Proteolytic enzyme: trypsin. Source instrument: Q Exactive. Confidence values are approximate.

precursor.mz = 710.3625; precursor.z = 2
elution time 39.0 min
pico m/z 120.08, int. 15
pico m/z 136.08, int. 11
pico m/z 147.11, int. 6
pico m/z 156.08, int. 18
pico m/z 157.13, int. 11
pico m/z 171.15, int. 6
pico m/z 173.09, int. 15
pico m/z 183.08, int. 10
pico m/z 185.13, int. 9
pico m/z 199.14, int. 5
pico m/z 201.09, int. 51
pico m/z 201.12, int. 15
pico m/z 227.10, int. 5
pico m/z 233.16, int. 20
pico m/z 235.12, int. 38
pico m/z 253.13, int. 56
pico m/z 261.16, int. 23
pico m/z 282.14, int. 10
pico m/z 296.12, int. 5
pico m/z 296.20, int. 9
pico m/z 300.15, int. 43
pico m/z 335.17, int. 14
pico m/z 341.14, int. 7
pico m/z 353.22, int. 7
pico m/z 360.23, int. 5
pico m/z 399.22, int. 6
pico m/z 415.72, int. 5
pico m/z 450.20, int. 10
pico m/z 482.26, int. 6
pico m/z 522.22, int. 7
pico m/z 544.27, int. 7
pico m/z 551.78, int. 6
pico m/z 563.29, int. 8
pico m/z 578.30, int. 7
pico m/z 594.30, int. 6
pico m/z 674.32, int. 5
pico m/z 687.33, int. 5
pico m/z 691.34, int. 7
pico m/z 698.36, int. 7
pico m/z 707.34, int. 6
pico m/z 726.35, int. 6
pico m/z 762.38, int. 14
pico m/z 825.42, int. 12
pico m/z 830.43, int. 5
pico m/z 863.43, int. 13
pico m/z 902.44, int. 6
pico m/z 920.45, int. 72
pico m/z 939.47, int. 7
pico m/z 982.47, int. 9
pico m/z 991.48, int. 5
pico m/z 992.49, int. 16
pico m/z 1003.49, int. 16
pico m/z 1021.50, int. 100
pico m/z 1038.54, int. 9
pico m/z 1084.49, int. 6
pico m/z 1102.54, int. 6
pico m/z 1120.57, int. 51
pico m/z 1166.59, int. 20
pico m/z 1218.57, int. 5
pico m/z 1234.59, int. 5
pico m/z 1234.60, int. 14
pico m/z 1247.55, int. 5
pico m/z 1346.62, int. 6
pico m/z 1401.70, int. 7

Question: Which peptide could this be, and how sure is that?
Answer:
1. EAVVTGTAQLDGMK: firm

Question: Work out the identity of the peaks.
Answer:
147.11 y1
171.15 internal VV-CO
173.09 a2
183.08 b2-H2O
199.14 internal VV
201.09 b2
201.12 internal VT
282.14 b3-H2O
300.15 b3
335.17 y3
399.22 b4
450.20 y4
482.26 b5-H2O
551.78 y11-H2O++
563.29 y5
674.32 y6-NH3
691.34 y6
762.38 y7
863.43 y8
902.44 y9-H2O
920.45 y9
1003.49 y10-H2O
1021.50 y10
1120.57 y11

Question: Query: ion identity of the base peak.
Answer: mz=1021.50; ion=y10; description=the last 10 residues (TGTAQLDGMK), charge 1+

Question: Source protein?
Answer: Acetyl-coenzyme A carboxylase carboxyl transferase subunit beta (accD, Q99TG2), residues 109 to 122.